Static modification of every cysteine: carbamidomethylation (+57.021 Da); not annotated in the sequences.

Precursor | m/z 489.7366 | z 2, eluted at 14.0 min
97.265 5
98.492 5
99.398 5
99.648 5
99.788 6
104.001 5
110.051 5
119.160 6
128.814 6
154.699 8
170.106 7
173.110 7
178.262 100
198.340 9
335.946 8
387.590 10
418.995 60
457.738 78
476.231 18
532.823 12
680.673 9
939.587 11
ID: QM[Oxidation]RAEEAK (tentative, 60%)
Measured neutral mass: 977.459 Da
Identified fragments: precursor-CH4SO^2 at 457.74 | y4 at 476.23

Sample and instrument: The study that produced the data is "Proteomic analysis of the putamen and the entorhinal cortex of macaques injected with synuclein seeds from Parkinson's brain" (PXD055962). Sample conditions: organism: Papio (baboon). Enzyme: trypsin. Acquisition: HCD on Orbitrap Fusion Lumos.